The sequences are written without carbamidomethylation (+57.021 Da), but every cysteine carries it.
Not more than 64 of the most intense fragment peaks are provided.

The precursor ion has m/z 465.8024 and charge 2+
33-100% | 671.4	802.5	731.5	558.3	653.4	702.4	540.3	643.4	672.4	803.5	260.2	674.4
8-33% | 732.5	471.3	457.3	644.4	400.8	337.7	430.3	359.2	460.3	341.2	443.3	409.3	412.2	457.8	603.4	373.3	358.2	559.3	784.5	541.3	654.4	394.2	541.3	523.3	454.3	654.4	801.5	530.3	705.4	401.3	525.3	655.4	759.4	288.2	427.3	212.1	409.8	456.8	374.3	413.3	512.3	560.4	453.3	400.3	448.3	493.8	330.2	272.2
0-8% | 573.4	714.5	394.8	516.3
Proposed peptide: KASAISIKL (near certain)
Modified residues: none
Molecular formula: C42H79N11O12
Precursor mass error: -0.8 ppm
From protein: PEST proteolytic signal-containing nuclear protein (PCNP, Q8WW12)
Residues: 82-90
Termini: one end was not made by the enzyme
Fragment assignments:
  260.2 y2
  341.2 b4-NH3
  358.2 b4
  373.3 y3
  443.3 y4-NH3 or a5
  453.3 b5-H2O
  454.3 b5-NH3
  456.8 parent-H2O++
  460.3 y4
  471.3 b5
  540.3 b6-H2O
  558.3 b6
  559.3 b6 M+1
  573.4 y5
  644.4 y6
  653.4 b7-H2O
  671.4 b7
  672.4 b7 M+1
  714.5 y7-NH3
  731.5 y7
  732.5 y7 M+1
  784.5 y8-H2O
  802.5 y8
  803.5 y8 M+1

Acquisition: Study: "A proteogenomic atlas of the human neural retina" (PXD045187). organism=Homo sapiens. The sample: material: neural retina; clinical group: healthy (no visual impairment). Enzyme used for proteolysis: chymotrypsin. Instrument used: timsTOF Pro 2. Fragment tolerance: 0.5 m/z.